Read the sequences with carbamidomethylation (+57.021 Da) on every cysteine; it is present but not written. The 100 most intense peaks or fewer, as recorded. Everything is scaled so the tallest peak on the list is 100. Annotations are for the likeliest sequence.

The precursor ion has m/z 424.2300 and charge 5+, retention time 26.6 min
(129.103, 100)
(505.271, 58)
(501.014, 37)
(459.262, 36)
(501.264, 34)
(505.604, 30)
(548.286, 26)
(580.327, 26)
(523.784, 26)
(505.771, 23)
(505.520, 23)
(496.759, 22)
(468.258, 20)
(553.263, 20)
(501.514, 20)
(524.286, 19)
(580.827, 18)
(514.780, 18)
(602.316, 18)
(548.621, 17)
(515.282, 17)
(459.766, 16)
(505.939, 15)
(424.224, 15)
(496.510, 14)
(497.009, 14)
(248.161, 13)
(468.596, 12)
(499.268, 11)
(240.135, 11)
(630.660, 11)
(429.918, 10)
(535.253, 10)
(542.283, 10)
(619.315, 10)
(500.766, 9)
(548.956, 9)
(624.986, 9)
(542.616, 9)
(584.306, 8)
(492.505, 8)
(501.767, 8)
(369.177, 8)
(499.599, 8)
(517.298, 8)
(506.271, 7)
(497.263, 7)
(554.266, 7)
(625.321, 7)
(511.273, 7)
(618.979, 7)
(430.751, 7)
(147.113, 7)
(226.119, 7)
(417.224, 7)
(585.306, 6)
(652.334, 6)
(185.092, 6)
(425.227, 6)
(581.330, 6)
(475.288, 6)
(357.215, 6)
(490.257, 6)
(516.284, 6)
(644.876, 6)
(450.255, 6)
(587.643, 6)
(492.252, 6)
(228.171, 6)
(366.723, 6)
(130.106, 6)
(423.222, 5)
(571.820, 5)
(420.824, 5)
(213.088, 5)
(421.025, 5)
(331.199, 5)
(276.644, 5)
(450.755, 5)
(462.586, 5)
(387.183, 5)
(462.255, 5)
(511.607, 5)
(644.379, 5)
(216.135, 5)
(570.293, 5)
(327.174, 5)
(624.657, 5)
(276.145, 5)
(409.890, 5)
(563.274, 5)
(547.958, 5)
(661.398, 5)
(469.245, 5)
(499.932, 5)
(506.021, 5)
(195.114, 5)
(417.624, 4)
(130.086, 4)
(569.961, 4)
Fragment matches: y1 +K (147.11); y2 +T (248.16); y5 +KRE (661.40); y5^2 (331.20); y6^2 +A (366.72); y8^2 +GA (430.75); y9^2 +G (459.26); y10^2 +E (523.78); y11^2 +L (580.33); y12^2 +K (644.38); y12^3 (429.92); y13^3 +D (468.26); y14^3 +E (511.27); y16^3 +TQ (587.64); y17^3 +E (630.66); b2 +VK (228.17); b3 +E (357.22); y1-H2O (129.10); y1-NH3 (130.09); y9-H2O^2 (450.26); y10-H2O^2 (514.78); y11-NH3^2 (571.82); precursor-NH3^5 (420.82); y1-H2O isotope (130.11); precursor-NH3^5 isotope (421.03); y9-H2O^2 isotope (450.76); y9^2 isotope (459.77); y13^3 isotope (468.60); y14^3 isotope (511.61); y10-H2O^2 isotope (515.28); y10^2 isotope (524.29); y11^2 isotope (580.83); y11^2 2nd isotope (581.33); y12^2 isotope (644.88)
Sequence: VKETQEDKLEGGAAKRETK
Confidence: 99%
Molecular formula: C88H153N27O33
Calculated mass: 2116.1124 Da
Precursor mass error: +0.6 ppm
Share of listed intensity explained: 39%
Backbone bonds with an ion: 13 of 18
Species: Homo sapiens
Neutral mass: 2116.114 Da
Stretches of unproven order: V1-K2, T4-Q5, G12-A13, K15-E17

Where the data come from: Organism(s): Homo sapiens. enzyme=trypsin. These are HCD spectra.